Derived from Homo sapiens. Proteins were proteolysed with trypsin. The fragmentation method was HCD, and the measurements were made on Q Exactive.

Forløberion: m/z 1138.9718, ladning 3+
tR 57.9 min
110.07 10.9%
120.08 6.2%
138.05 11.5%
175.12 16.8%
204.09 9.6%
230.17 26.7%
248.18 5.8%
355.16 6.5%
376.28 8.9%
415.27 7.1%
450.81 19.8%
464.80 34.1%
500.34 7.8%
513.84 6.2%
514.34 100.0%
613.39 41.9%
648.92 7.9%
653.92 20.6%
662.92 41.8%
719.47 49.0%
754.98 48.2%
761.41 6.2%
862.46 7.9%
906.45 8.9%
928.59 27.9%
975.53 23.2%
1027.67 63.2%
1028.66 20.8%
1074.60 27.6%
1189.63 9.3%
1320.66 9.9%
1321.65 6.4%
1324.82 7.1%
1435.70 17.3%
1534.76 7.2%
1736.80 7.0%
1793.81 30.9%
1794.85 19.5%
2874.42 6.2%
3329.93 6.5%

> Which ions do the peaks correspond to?
175.12 [y1 +R] | 761.41 [y7] | 862.46 [y8 +T] | 975.53 [y9 +L] | 1074.60 [y10 +V] | 1189.63 [y11 +D] | 1320.66 [y12 +M] | 1435.70 [y13 +D] | 1534.76 [y14 +V] | 1736.80 [y16 +SD] | 1793.81 [y17 +G] | 415.27 [b3^2 +[+229.1629]-K[+229.1629]QN] | 928.59 [b4 +V] | 464.80 [b4^2] | 1027.67 [b5 +V] | 514.34 [b5^2] | 613.39 [b7^2 +PT] | 1324.82 [b8 +V] | 662.92 [b8^2] | 719.47 [b9^2 +L] | 754.98 [b10^2 +A] | 653.92 [b8-18^2] | 230.17 [intact tag]

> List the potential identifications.
[+229.1629]-K[+229.1629]QNVVPTVLALGSDVDMDVLTTLSLGDR
Assignment confidence: very high, 99%

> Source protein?
Collagen alpha-2(VI) chain (COL6A2, P12110), residues 966 to 993.

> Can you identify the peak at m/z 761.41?
The m/z 761.41 peak is y7, meaning the last 7 residues (TLSLGDR), charge 1+.

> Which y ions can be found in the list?
y1, y7, y8, y9, y10, y11, y12, y13, y14, y16 and y17.

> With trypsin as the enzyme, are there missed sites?
Uncut after K1; total 1.